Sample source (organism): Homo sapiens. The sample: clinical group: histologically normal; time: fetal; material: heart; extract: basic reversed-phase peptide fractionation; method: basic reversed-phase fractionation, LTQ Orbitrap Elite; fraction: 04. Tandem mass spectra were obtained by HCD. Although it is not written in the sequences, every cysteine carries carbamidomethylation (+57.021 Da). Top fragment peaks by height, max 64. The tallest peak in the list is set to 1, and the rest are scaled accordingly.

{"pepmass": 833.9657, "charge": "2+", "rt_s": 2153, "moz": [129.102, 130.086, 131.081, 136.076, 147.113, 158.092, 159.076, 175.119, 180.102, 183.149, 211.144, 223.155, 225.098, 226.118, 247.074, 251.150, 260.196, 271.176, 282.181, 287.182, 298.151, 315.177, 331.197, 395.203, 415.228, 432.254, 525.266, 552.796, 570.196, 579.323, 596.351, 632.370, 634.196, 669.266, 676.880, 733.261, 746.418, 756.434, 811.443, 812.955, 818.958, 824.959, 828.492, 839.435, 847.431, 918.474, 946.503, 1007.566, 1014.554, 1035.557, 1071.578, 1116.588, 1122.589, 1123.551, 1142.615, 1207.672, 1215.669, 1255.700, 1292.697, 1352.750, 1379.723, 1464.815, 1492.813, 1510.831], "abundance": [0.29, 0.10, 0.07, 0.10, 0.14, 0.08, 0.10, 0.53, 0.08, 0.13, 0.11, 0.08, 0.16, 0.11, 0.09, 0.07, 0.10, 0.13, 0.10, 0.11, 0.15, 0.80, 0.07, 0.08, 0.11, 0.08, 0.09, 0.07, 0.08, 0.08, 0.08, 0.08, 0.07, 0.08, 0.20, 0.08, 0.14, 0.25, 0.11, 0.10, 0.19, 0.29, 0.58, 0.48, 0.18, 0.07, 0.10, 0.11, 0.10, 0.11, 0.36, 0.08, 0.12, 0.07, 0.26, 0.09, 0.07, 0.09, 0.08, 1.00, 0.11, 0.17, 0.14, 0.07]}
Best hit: SARPLAGGEPVSLGSLR
ID confidence: firm
Other contenders: none
Mods: none
Monoisotopic mass: 1665.9162 Da
Precursor mass error: +0.4 ppm
Cleavages seen: 13 of 16
Protein: Glutathione peroxidase 1 (GPX1, P07203)
Position in protein: 20-36
Taxon: Homo sapiens
Order not shown by the fragments: S1-A2, G8-E9, P10-V11
Fragment ions: 1352.750 = y14 | 315.177 = b3 | 828.492 = y8 | 175.119 = y1 | 839.435 = b9 | 1071.578 = y11 | 824.959 = precursor-H2O^2 | 1142.615 = y12 | 676.880 = y14^2 | 1464.815 = a16 | 298.151 = b3-NH3 | 746.418 = y15-NH3^2 | 1492.813 = b16 | 183.149 = internal PL-CO | 271.176 = y2-NH3 | 1122.589 = b12 | 287.182 = a3 | 415.228 = y4-NH3 | 211.144 = internal PL | 1007.566 = a11 | 811.443 = a9 | 1379.723 = b15 | 1035.557 = b11 | 1014.554 = y10 | 282.181 = internal PLA | 159.076 = b2 | 525.266 = internal PLAGGE | 1255.700 = y13 | 579.323 = b6-NH3 | 395.203 = b4-NH3 | 432.254 = y4 | 158.092 = y1-NH3 | 1292.697 = b14 | 632.370 = y6 | 596.351 = b6 | 552.796 = b12-H2O^2 | 131.081 = a2 | 918.474 = b10-H2O